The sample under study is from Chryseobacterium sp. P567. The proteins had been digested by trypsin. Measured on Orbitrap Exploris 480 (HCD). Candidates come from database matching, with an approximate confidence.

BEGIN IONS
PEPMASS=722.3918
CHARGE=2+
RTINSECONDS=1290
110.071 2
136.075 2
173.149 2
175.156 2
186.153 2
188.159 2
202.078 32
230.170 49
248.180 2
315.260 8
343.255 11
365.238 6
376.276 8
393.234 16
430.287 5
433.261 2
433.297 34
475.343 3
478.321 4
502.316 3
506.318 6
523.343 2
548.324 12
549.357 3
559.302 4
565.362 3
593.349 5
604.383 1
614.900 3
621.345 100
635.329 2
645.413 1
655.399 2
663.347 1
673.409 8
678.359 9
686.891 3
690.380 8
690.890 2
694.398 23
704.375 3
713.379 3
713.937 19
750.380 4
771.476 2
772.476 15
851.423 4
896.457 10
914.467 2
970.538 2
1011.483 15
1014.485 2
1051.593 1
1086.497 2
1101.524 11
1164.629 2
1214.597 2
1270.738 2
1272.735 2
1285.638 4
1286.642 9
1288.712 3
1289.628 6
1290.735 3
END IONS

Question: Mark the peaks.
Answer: 136.075 imm(Y) | 230.170 intact tag | 315.260 a(1) | 343.255 b(1) | 376.276 y(1) | 430.287 b(2) | 433.297 y(2) | 548.324 y(3) | 593.349 b(3) | 663.347 y(4) | 694.398 b(4) | 713.379 precursor-H2O^2 | 750.380 y(5) | 851.423 y(6) | 896.457 b(6) | 1011.483 b(7) | 1014.485 y(7) | 1101.524 y(8)

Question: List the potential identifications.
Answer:
- [TMT6plex]-ISYTSDN[Deamidated]GK[TMT6plex], almost certain

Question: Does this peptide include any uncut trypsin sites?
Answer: No missed cleavages.